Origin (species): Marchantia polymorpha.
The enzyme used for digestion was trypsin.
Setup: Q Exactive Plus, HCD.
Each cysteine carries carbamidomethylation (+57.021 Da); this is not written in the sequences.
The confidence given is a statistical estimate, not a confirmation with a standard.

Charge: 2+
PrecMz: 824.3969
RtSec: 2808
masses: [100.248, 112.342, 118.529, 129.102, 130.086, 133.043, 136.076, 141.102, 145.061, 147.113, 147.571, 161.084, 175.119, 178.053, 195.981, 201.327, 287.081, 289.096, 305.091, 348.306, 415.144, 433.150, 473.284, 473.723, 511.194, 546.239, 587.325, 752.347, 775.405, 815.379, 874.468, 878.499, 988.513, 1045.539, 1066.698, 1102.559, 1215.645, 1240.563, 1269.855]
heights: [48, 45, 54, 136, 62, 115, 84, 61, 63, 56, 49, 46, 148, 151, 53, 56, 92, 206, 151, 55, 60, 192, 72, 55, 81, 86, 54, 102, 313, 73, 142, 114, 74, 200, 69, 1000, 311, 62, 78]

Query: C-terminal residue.
Arginine, written R.

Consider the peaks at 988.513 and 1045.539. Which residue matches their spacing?
A gap of 57.026 fits glycine (G), residue mass 57.021.

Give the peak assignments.
175.119 = y1, 473.284 = y5, 587.325 = y6, 775.405 = y8, 874.468 = y9, 988.513 = y10, 1045.539 = y11, 1102.559 = y12, 1215.645 = y13, 145.061 = b2, 305.091 = b3, 433.150 = b4, 546.239 = b5, 287.081 = b3-H2O, 415.144 = b4-H2O, 289.096 = internal CQ, 133.043 = imm. C(cam)

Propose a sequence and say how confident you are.
* GSCQIGGNVSTNAGGLR (confidence 0.99)